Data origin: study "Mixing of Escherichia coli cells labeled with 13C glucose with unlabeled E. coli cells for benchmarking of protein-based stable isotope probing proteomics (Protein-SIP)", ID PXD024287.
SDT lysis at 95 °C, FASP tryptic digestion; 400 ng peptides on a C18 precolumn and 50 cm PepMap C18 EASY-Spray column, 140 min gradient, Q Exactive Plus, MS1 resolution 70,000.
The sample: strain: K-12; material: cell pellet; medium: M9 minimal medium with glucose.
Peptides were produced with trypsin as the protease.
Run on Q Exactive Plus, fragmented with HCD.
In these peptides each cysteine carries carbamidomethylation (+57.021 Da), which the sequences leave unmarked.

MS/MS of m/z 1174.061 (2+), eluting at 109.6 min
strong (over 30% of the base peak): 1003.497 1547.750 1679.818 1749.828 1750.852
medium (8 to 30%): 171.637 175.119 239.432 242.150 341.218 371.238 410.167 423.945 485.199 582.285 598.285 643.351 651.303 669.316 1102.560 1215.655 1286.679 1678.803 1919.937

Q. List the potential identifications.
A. DGPSAGIAMCTALVSCLTGNPVR [secure]

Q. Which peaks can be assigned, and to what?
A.
* 175.119 = y1
* 371.238 = y3
* 643.351 = y6
* 1003.497 = y9
* 1102.560 = y10
* 1215.655 = y11
* 1286.679 = y12
* 1547.750 = y14
* 1678.803 = y15
* 1749.828 = y16
* 1919.937 = y18
* 485.199 = b6
* 598.285 = b7
* 669.316 = b8
* 410.167 = b5-H2O
* 651.303 = b8-H2O
* 242.150 = int AGI
* 1679.818 = y15 iso1

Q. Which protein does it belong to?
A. Lon protease (lon, P0A9M0), residues 676 to 698.